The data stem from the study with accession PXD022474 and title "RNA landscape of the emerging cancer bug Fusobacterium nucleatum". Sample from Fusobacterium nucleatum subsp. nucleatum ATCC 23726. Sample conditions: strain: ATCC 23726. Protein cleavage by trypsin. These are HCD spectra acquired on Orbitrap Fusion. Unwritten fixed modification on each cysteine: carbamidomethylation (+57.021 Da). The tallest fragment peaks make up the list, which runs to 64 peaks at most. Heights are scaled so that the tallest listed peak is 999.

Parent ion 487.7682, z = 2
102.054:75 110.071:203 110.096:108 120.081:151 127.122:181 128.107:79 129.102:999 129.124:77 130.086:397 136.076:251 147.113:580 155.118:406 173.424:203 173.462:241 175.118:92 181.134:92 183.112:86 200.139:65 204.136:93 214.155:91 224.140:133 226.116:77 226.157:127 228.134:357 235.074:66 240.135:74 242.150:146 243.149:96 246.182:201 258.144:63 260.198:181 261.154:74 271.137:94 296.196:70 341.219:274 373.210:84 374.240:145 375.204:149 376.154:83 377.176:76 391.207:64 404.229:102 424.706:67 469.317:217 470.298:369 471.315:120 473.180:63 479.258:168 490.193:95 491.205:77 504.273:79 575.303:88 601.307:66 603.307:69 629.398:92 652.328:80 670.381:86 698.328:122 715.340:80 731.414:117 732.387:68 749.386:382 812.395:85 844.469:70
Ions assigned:
| m/z | ion |
|---|---|
| 129.102 | y1-H2O |
| 147.113 | y1 |
| 155.118 | b1 |
| 130.086 | y1-NH3 |
| 749.386 | y6 |
| 136.076 | imm. Y |
| 127.122 | a1 |
| 260.198 | y2 |
| 479.258 | precursor-NH3++ |
| 374.240 | y3 |
| 226.157 | b2 |
| 698.328 | b6-NH3 |
| 490.193 | internal PYDN |
| 376.154 | internal PYD |
| 715.340 | b6 |
| 652.328 | y5 |
| 601.307 | b5 |
Suggested sequence: (+26.02)-KAPYDNLK - 90%
Calculated monoisotopic mass: 973.5233 Da
Mass error: -1.5 ppm
Backbone bonds with an ion: 6 of 7
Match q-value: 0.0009
From protein: ABC transporter, substrate-binding protein, family 5 (oppA3, D5RBV3)
Residues: 282-289